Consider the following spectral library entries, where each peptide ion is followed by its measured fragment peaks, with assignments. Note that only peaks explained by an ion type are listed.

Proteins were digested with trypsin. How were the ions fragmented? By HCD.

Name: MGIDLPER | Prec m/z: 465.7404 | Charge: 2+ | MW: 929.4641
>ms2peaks
- 70.066/77 = imm. P
- 84.045/60 = imm. E-H2O
- 86.097/1000 = imm. L/I
- 88.040/39 = imm. D
- 102.056/23 = imm. E
- 104.053/242 = imm. M
- 175.119/94 = y1
- 189.070/56 = b2
- 286.141/48 = GID internal
- 384.188/41 = y3-NH3
- 401.214/94 = y3
- 417.182/19 = b4
- 514.299/116 = y4
- 629.326/126 = y5
- 742.411/25 = y6
- 799.430/99 = y7
//
Probability correct: 99%

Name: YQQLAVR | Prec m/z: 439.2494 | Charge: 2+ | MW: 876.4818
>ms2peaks
- 72.082/99 = imm. V
- 84.045/75 = imm. Q-NH3
- 86.097/880 = imm. L/I
- 101.071/88 = imm. Q
- 136.076/1000 = imm. Y
- 158.092/37 = y1-NH3
- 175.119/247 = y1
- 257.160/33 = y2-NH3
- 274.188/48 = y2
- 275.103/61 = b2-NH3
- 292.129/107 = b2
- 345.225/126 = y3
- 458.308/166 = y4
- 569.343/48 = y5-NH3
- 586.367/380 = y5
- 697.398/131 = y6-NH3
- 714.427/76 = y6
//
Probability correct: 99%

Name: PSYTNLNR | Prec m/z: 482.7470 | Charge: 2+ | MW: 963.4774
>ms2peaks
- 70.066/1000 = imm. P
- 74.061/27 = imm. T
- 86.097/98 = imm. L/I
- 87.056/31 = imm. N
- 136.076/168 = imm. Y
- 157.097/135 = a2
- 167.082/47 = b2-H2O
- 175.119/65 = y1
- 185.092/127 = b2
- 198.088/12 = TN-H2O internal
- 216.099/21 = TN internal
- 223.108/26 = SY-CO internal
- 251.103/14 = SY internal
- 272.135/13 = y2-NH3
- 289.163/14 = y2
- 330.145/22 = b3-H2O
- 348.155/13 = b3
- 402.248/21 = y3
- 499.262/13 = y4-NH3
- 516.289/41 = y4
- 617.337/130 = y5
- 780.398/140 = y6
- 849.426/21 = y7-H2O
- 867.431/230 = y7
//
Probability correct: 99%

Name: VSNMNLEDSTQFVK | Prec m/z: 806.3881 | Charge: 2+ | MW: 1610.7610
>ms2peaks
- 120.081/287 = imm. F
- 129.102/386 = y1-H2O
- 130.086/296 = y1-NH3
- 147.113/601 = y1
- 169.098/165 = b2-H2O
- 187.108/161 = b2
- 202.083/388 = SN internal
- 218.097/226 = NM-CO internal
- 228.134/157 = NL internal
- 246.091/377 = NM internal
- 246.182/269 = y2
- 283.140/349 = b3-H2O
- 301.152/570 = b3
- 359.176/148 = MNL internal
- 393.250/312 = y3
- 432.189/154 = b4
- 529.208/239 = b5-NH3
- 709.391/371 = y6
- 824.416/663 = y7
- 953.458/1000 = y8
- 1066.534/568 = y9
- 1162.579/166 = y10-H2O
- 1180.589/555 = y10
- 1311.627/187 = y11
//
Probability correct: 99%